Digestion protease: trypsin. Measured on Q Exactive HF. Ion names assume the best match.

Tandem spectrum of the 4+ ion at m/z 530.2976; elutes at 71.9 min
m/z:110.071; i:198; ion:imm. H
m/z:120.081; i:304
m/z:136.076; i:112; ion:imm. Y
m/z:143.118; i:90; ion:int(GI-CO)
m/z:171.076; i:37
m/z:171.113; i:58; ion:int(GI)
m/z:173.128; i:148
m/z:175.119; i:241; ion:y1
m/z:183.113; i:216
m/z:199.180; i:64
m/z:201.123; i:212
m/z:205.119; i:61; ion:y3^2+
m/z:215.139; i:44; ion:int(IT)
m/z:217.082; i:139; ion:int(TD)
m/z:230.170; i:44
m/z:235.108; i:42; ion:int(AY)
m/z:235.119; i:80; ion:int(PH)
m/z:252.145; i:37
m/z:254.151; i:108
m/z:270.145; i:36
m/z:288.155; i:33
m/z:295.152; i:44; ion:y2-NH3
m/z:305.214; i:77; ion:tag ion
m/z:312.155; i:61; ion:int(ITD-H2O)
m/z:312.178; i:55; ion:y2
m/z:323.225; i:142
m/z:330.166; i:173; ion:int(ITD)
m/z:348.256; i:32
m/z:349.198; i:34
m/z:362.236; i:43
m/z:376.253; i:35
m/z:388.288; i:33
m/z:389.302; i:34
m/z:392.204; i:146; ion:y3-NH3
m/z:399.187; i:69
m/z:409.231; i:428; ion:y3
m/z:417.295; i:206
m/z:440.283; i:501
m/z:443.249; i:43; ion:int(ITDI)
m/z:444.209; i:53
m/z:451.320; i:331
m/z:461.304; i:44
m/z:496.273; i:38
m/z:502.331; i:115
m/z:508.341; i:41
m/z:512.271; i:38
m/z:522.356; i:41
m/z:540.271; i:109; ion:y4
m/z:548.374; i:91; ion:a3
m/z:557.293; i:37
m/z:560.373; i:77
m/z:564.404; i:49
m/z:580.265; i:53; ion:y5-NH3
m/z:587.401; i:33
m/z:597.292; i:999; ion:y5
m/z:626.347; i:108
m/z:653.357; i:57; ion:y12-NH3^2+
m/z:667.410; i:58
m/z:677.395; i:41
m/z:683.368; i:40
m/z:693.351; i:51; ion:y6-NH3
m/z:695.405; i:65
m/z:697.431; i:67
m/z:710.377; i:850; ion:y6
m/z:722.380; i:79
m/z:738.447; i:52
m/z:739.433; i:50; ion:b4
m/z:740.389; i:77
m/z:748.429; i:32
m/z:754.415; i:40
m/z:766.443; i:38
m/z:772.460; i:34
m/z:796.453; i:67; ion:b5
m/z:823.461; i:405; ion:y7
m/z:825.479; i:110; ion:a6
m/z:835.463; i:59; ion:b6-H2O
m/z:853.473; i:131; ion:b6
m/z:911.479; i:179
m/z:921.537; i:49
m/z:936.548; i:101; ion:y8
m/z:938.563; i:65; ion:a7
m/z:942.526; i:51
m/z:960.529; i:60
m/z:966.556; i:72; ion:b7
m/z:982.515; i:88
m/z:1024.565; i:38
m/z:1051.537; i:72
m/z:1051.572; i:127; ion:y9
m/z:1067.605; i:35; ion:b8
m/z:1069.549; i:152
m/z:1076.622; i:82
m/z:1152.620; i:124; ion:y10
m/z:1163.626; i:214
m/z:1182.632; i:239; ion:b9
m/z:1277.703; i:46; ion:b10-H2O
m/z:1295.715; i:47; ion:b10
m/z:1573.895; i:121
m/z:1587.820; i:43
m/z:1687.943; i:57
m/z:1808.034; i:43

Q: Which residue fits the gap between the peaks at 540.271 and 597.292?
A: The residue matching the gap of 57.021 is glycine (G), residue mass 57.021.

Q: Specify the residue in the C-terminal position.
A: R (arginine).

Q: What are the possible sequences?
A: (tmtpro)-LSAYGGITDIIIGMPHR (99%)

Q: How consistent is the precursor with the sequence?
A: The expected m/z is 530.2980, making the error -0.7 ppm.

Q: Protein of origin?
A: 2-oxoadipate dehydrogenase complex component E1 (Dhtkd1, Q4KLP0), residues 208 to 224 (other genes whose proteins hold it: 1).

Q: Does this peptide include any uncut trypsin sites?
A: There are none.

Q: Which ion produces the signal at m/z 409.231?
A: Peak m/z 409.231 -> y3: the last 3 residues (PHR), charge 1+.